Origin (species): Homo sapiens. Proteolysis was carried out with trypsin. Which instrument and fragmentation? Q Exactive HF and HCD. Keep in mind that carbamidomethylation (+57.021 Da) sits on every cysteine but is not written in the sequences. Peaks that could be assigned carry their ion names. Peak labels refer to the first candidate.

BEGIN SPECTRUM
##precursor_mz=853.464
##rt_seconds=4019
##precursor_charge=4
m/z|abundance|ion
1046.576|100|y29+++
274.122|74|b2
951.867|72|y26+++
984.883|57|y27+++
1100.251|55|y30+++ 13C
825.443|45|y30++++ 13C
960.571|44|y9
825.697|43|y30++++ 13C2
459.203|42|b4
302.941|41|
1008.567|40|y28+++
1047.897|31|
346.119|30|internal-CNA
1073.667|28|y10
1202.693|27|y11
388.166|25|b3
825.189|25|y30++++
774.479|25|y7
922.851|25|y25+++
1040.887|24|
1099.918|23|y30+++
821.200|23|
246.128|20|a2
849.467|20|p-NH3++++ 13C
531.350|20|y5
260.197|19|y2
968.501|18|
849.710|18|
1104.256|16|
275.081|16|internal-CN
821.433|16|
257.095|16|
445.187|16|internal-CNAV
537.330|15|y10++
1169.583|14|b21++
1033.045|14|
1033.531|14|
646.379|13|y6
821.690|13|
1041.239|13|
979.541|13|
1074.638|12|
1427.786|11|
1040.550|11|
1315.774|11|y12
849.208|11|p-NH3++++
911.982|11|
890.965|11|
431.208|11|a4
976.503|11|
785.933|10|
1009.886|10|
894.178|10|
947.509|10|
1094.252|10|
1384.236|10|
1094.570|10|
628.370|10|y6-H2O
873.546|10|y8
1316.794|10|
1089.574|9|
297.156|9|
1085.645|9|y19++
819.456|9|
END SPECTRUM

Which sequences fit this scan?
ICNAVSSSHGLDRKTVLEQLELSVKDGTILK (99%)